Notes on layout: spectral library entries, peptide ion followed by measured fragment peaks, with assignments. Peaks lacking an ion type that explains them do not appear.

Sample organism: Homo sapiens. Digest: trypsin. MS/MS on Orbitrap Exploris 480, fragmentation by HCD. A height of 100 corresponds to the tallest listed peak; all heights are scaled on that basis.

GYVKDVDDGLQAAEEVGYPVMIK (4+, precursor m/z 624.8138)
129.102	39	y1-H2O+
136.076	100	imm. Y
147.113	20	y1+
193.097	25	a2+
197.128	18	internal PV
201.087	13	internal AE
221.092	10	b2+
259.092	9	internal EE
294.182	22	y5++
328.168	17	internal PVM
330.130	6	internal DVD
391.237	13	y3+
401.168	5	internal DDGL
441.254	7	internal PVMI
490.305	7	y4+
587.359	59	y5+
595.785	7	b11++
631.310	13	b12++
750.421	9	y6+
777.382	6	b7+
807.444	34	y7+
906.513	9	y8+
949.427	25	b9+
1062.511	9	b10+
Estimated confidence: near certain

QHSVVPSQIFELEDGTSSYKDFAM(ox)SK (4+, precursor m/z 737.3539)
120.081	76	imm. F
129.102	19	y1-H2O+
136.076	27	imm. Y
234.144	20	y2+
277.118	47	internal FE
295.140	23	internal PSQ-H2O
313.151	22	internal PSQ
324.678	15	b6++
390.202	15	internal IFE
423.215	21	b8-H2O++
432.222	14	b8++
435.199	20	b4-NH3+
452.222	22	b4+
533.283	29	b5-H2O+
534.266	33	b5-NH3+
551.294	100	b5+
599.290	17	y5+
669.306	23	y12++
717.369	13	b7-H2O+
726.819	28	y13++
791.335	22	y14++
791.843	25	y14++ iso1
815.885	18	y15-CH4SO++
845.430	20	b8-H2O+
847.883	45	y15++
863.438	55	b8+
912.404	25	y16++
953.942	19	y17-CH4SO++
985.939	39	y17++
1179.539	14	y10+
1337.608	14	y12+
Estimated confidence: near certain

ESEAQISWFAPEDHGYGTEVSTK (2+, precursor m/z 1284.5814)
147.113	7	y1+
199.071	8	b2-H2O+
200.103	8	internal AQ
201.087	8	internal EA
217.082	9	b2+
248.161	8	y2+
288.119	6	internal SEA
311.136	7	internal EAQ-H2O
328.114	19	b3-H2O+
329.146	7	internal EAQ
335.192	18	y3+
346.125	14	b3+
399.150	23	b4-H2O+
416.178	16	internal SEAQ
417.160	12	b4+
434.261	13	y4+
527.209	19	b5-H2O+
545.219	25	b5+
640.293	11	b6-H2O+
658.305	15	b6+
710.318	7	y13++
721.374	13	y7+
727.326	10	b7-H2O+
913.407	8	b8-H2O+
941.459	24	y9+
1078.516	33	y10+
1193.546	11	y11+
1275.583	7	precursor-H2O++
1401.635	13	y13-H2O+
1419.637	100	y13+
1490.674	50	y14+
1637.742	36	y15+
1823.826	17	y16+
1910.856	30	y17+
Estimated confidence: near certain

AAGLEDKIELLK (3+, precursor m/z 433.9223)
129.102	100	y1-H2O+
130.086	57	y1-NH3+
147.113	81	y1+
260.197	20	y2+
356.218	7	internal IEL
373.281	8	y3+
485.286	18	y8-H2O++
502.324	10	y4+
579.342	31	y10++
614.862	13	y11++
615.411	10	y5+
743.505	5	y6+
858.523	13	y7+
Estimated confidence: near certain